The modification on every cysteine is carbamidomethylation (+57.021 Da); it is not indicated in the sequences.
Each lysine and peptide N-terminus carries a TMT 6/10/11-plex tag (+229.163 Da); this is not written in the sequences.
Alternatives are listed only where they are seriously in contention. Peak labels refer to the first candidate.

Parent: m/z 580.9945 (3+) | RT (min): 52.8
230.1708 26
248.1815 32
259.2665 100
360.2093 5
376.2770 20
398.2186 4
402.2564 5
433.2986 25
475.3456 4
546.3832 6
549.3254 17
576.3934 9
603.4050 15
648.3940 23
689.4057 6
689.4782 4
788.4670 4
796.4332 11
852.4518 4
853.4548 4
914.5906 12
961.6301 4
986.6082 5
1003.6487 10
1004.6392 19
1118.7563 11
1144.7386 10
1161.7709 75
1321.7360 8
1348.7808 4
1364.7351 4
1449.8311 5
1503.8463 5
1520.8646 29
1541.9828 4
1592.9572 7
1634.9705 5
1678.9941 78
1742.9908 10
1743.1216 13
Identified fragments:
y1 +K	376.2770
y2 +G	433.2986
y3 +I	546.3832
y4 +G	603.4050
b2 +TA	402.2564
b3 +F	549.3254
b4 +V	648.3940
b6 +M[+15.9949]G	852.4518
whole tag	230.1708
b6 13C	853.4548
Peptide: TAFVM[+15.9949]GASQGIGK - 99%
PTMs: oxidation on M5 | Monoisotopic mass: 1739.9646 Da | Error: -1.7 ppm | Bond coverage: 8 of 12 | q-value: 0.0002 | From protein: NADPH-dependent reductase BacG (bacG, P39644) | Location: 5-17 | Taxon: Bacillus subtilis | Measured neutral mass: 1739.962 Da | Stretches of unproven order: T1-A2, M5-G6, A7-Q9

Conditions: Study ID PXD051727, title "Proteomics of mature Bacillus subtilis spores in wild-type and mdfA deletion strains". Source organism: Bacillus subtilis PY79. Proteins were digested with trypsin. The instrument was Orbitrap Fusion.